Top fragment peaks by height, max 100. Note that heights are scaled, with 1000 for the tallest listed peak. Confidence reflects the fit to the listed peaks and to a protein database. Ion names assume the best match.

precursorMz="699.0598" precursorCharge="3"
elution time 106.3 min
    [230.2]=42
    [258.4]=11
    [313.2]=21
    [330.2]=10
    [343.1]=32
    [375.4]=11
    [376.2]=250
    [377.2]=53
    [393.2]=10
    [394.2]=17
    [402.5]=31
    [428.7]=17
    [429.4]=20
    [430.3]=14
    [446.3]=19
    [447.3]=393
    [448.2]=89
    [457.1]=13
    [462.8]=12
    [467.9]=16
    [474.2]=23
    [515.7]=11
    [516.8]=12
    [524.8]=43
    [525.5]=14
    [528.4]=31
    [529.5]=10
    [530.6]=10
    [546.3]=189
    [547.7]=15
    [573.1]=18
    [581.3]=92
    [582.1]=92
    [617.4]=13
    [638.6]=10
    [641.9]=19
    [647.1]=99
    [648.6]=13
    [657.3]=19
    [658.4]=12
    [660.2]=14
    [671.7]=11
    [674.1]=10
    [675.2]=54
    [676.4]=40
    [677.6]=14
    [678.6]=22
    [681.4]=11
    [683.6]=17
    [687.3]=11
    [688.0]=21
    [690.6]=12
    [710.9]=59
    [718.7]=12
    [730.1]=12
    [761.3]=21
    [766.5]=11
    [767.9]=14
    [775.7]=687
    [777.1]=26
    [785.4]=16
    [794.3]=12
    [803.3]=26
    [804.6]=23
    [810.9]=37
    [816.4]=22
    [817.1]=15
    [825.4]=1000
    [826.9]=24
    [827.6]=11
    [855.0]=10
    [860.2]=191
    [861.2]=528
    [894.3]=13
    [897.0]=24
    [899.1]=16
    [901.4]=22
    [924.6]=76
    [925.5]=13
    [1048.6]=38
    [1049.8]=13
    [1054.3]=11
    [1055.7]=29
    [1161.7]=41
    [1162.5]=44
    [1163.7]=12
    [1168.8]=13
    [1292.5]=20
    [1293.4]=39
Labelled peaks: y1+ (376.2), y2+ (447.3), y3+ (546.3), y4+ (675.2), b6+ (901.4), b7+ (1048.6), b8+ (1161.7), b8++ (581.3), b9++ (647.1), b10++ (710.9), b11++ (775.7), b12++ (825.4), b13++ (860.2), y3-H2O+ (528.4), y12-H2O++ (810.9), y1+ iso1 (377.2), y2+ iso1 (448.2), y3-H2O+ iso1 (529.5), b7+ iso1 (1049.8)
Top hit: [TMT6plex]-NLTTNQFLMQEVAK[TMT6plex] [confident, 99%]
Mods: a TMT 6/10/11-plex tag on the N-terminus and a TMT 6/10/11-plex tag on K14
Calculated mass: 2094.1549 Da
Explained intensity: 64%
Bond coverage: 8 of 13
Precursor neutral mass: 2094.158 Da

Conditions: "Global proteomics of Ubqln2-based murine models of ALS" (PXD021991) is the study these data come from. The study's record names Homo sapiens and Mus musculus. Sample details: material: hippocampus; tmt channels: Ubqln2 knockout and wild type littermates mixed; method: TMT10-plex SPS-MS3, Orbitrap Fusion; fraction: 1. Proteolytic enzyme: trypsin. Fragmentation: CID. Fragment tolerance: 0.5 m/z.